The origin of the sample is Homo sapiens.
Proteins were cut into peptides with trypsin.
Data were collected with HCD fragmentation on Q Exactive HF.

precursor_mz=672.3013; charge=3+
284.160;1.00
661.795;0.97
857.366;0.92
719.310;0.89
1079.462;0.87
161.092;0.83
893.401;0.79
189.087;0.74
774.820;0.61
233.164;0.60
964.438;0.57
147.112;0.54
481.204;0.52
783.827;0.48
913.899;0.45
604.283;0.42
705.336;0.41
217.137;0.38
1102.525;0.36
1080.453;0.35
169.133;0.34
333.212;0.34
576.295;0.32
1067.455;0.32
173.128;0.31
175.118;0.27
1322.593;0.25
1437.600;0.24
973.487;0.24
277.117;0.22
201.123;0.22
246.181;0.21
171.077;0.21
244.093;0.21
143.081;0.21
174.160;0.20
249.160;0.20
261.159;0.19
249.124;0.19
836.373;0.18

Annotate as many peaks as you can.
y1 +K 147.112
y2 +V 246.181
y3 +S 333.212
y5 +NE 576.295
y6 +E 705.336
y7 +M 836.373
y8 +G 893.401
y9 +A 964.438
y10 +D 1079.462
y11(2+) +K 604.283
y12 +D 1322.593
y12(2+) 661.795
y13 +N[Deamidated] 1437.600
y13(2+) 719.310
y14(2+) +E 783.827
y15(2+) +F 857.366
y16(2+) +L 913.899
b2 +TS 189.087
y14-H2O(2+) 774.820
b2-H2O 171.077
b3-H2O 284.160
a2 161.092
internal SL-CO 173.128
internal SL 201.123
internal LF-CO 233.164
internal EN 244.093
internal FE-CO 249.124
internal LF 261.159
internal FE 277.117

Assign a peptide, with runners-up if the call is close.
TSLFEN[Deamidated]DKDAGMENESVK (secure, 99%)

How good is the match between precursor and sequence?
Theory gives m/z 672.3018; the error is then -0.8 ppm.

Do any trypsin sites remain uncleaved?
1: after K8.

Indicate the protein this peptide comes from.
Leucine zipper protein 1 (LUZP1, Q86V48), residues 702 to 719.